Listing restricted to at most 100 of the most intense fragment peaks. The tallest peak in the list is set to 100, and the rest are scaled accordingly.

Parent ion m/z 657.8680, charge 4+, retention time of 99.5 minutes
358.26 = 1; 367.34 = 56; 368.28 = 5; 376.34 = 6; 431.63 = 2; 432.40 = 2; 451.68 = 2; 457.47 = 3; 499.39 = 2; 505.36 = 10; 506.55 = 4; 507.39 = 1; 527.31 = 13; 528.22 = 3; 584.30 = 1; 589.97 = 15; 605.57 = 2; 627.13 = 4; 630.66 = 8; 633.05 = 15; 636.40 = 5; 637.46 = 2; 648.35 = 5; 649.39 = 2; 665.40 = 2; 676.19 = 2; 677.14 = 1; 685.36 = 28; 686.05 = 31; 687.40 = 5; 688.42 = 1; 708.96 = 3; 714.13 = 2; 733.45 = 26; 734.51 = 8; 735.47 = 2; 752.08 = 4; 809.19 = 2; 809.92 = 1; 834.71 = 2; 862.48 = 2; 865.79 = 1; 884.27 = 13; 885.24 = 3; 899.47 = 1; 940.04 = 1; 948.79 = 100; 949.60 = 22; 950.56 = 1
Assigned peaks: 376.34 = y1; 505.36 = y2; 636.40 = y3; 733.45 = y4; 367.34 = y4²⁺; 862.48 = y5; 630.66 = y9²⁺; 809.19 = y10²⁺; 687.40 = b4; 685.36 = b8²⁺; 884.27 = b12²⁺; 948.79 = b13²⁺; 506.55 = y2 13C; 637.46 = y3 13C; 688.42 = b4 13C; 734.51 = y4 13C
Matches:
#1 (tmt)-LETNPDIK(tmt)PSNVEPMEK(tmt), probability 99%
Mods: a TMT 6/10/11-plex tag on the N-terminus, a TMT 6/10/11-plex tag on K8 and a TMT 6/10/11-plex tag on K17
Elemental formula: C107[13C]12H197N24[15N]3O36S
Theoretical neutral mass: 2627.4449 Da
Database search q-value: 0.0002
Organism: Homo sapiens
Order not fixed by the main ion series: L1-N4, P5-I7, P9-V12

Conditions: The biological material was derived from Homo sapiens. Digestion of the proteins employed trypsin. For these measurements the instrument was Orbitrap Fusion Lumos and fragmentation was done by CID. Low-resolution MS/MS; allow 0.5 m/z on fragment masses.